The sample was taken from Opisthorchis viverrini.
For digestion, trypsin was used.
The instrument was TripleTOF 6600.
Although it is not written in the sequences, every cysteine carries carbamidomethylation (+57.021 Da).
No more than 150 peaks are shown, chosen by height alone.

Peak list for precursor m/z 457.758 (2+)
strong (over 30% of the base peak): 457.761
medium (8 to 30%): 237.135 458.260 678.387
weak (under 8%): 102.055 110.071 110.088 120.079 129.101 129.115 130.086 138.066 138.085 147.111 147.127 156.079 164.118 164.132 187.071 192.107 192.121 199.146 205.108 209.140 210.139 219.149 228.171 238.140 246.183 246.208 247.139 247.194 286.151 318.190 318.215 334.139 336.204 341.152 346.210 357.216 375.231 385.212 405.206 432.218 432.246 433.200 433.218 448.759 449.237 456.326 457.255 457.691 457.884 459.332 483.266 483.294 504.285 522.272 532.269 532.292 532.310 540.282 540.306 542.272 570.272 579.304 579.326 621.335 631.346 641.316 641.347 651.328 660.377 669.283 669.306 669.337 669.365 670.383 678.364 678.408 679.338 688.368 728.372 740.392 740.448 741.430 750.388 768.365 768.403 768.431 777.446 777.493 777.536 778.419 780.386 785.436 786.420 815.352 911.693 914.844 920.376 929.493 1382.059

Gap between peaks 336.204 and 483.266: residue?
Gap of 147.062 observed, consistent with residue mass 147.068 for phenylalanine (F).

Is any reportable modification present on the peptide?
No.

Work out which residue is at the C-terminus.
K, lysine.

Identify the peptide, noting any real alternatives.
  HVVFGEVK (almost certain, 99%)

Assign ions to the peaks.
imm. E (102.055); imm. H (110.071); imm. F (120.079); y1-H2O (129.101); y1-NH3 (130.086); y1 (147.111); internal-GE (187.071); internal-VV (199.146); a2 (209.140); y2-H2O (228.171); b2 (237.135); b2 13C (238.140); y2 (246.183); b3-H2O (318.190); internal-FGE (334.139); b3 (336.204); internal-VVF (346.210); y3-H2O (357.216); y3 (375.231); y4 (432.246); parent-H2O++ (448.759); parent-NH3++ (449.237); parent++ (457.761); parent++ 13C (458.260); b4 (483.266); b5-H2O (522.272); b5 (540.282); y5 (579.304); b6-H2O (651.328); y6-H2O (660.377); b6 (669.337); y6 (678.387); b7-H2O (750.388); b7 (768.403); y7 (777.446)

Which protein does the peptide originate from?
Peptidyl-prolyl cis-trans isomerase (X801_08288, A0A1S8WNE6), residues 130 to 137; number of other genes with the same peptide: 1.